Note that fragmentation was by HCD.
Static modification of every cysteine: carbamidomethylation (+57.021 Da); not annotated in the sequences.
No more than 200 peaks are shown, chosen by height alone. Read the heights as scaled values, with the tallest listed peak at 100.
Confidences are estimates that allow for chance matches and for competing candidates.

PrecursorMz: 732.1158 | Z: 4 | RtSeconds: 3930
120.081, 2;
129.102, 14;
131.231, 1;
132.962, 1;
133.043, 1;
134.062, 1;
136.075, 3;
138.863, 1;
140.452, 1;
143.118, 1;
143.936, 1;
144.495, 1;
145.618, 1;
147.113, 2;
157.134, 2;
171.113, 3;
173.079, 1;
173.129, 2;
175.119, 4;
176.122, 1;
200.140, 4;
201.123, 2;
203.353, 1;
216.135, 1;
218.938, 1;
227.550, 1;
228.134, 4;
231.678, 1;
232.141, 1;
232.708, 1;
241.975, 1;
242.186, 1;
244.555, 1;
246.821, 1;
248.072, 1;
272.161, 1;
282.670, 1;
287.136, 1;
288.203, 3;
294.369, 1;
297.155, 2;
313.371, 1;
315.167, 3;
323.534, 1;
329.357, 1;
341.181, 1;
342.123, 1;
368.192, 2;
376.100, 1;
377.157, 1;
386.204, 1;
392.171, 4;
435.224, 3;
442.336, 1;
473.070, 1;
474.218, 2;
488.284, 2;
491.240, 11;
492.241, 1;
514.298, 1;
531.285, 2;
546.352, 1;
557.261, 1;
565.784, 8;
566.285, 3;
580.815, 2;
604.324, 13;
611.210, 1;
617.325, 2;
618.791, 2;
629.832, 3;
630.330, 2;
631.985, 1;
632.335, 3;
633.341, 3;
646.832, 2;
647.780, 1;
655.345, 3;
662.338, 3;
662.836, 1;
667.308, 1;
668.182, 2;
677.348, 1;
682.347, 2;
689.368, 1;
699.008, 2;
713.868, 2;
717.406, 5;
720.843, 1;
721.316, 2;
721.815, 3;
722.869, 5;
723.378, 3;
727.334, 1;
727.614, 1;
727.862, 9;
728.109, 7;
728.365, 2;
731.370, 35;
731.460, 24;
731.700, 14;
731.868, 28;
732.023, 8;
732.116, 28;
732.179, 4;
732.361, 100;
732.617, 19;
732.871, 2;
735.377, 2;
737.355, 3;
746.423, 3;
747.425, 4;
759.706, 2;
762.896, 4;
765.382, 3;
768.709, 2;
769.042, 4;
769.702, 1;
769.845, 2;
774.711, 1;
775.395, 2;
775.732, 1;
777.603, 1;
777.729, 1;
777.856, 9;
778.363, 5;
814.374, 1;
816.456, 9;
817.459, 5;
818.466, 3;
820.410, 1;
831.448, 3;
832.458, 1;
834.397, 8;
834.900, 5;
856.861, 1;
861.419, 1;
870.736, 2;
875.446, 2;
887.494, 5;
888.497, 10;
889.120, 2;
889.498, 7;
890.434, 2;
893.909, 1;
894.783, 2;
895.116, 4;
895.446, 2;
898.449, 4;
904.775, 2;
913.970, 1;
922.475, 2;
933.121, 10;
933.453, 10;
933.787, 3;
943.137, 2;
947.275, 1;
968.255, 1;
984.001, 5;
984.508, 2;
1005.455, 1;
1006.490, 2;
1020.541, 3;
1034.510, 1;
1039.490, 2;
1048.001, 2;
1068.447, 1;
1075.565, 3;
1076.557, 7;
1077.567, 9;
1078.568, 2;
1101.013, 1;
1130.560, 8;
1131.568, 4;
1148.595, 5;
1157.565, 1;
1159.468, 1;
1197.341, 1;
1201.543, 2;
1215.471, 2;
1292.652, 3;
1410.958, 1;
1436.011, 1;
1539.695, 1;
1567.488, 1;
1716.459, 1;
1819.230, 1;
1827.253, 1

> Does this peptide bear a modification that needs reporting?
None to report.

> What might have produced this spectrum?
KDTEQYEREDFLIKPSDNLIVCGR [99%]

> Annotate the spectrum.
imm. F = 120.081 | imm. C(cam) = 133.043 | imm. Y = 136.075 | y1 = 175.119 | y1 isotope = 176.122 | a2 = 216.135 | y2 = 232.141 | y3 = 392.171 | b4 = 474.218 | y4 = 491.240 | y4 isotope = 492.241 | y10^2+ = 565.784 | y10^2+ isotope = 566.285 | y5 = 604.324 | y11^2+ = 629.832 | y11^2+ isotope = 630.330 | b10^2+ = 647.780 | b17^3+ = 699.008 | y6 = 717.406 | b11^2+ = 721.316 | b11^2+ isotope = 721.815 | precursor-H2O^4+ = 727.614 | precursor-NH3^4+ = 727.862 | precursor-NH3^4+ isotope = 728.109 | precursor-NH3^4+ 2nd isotope = 728.365 | precursor^4+ = 732.116 | b19^3+ = 774.711 | y19^3+ = 775.395 | y19^3+ isotope = 775.732 | b12^2+ = 777.856 | b12^2+ isotope = 778.363 | y14^2+ = 816.456 | y7 = 831.448 | y7 isotope = 832.458 | b13^2+ = 834.397 | b13^2+ isotope = 834.900 | y22^3+ = 894.783 | y22^3+ isotope = 895.116 | y22^3+ 2nd isotope = 895.446 | b14^2+ = 898.449 | y23^3+ = 933.121 | y23^3+ isotope = 933.453 | y23^3+ 2nd isotope = 933.787 | b17-NH3^2+ = 1039.490 | b17^2+ = 1048.001 | y10 = 1130.560 | y10 isotope = 1131.568
Likely also present: VAGSAGMAALTQDIR [z=2] - b2 = 171.113 | b3 = 228.134 | y2 = 288.203 | b4 = 315.167 | b5 = 386.204 | y4 = 531.285 | y5 = 632.335 | y8 = 887.494